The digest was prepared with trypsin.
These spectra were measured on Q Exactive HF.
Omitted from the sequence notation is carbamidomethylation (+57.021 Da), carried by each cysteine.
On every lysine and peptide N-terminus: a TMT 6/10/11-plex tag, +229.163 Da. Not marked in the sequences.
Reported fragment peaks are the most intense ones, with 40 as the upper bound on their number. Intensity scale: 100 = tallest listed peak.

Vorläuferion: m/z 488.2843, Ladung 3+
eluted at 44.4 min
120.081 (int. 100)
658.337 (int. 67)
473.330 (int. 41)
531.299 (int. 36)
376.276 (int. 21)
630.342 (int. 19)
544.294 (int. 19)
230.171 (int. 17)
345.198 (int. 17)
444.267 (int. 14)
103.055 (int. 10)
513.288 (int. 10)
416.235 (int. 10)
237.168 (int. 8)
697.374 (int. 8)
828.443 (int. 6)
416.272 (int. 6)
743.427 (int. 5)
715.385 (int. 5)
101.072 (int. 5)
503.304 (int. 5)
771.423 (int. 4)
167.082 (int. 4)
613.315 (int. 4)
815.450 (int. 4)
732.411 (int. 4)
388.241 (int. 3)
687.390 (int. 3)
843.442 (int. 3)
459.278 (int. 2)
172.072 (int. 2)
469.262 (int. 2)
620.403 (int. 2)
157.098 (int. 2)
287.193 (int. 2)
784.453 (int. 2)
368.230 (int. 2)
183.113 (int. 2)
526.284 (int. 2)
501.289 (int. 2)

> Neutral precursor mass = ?
1461.831 Da, which is the difference m/z − 1.00728 multiplied by 3.

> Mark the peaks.
- y1, 376.276
- y2, 473.330
- y2(2+), 237.168
- y3, 620.403
- b1, 345.198
- b2, 444.267
- b3, 531.299
- b5, 715.385
- b6, 843.442
- y7-H2O(2+), 501.289
- b3-H2O, 513.288
- b5-H2O, 697.374
- a2, 416.272
- a3, 503.304
- a5, 687.390
- a6, 815.450
- imm(Q), 101.072
- imm(F), 120.081
- tag ion, 230.171

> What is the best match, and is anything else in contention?
DVSPSQFPK (almost certain)

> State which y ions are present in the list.
y1, y2 and y3.

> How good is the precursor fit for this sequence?
The calculated m/z comes out at 488.2817, for an error of +5.3 ppm.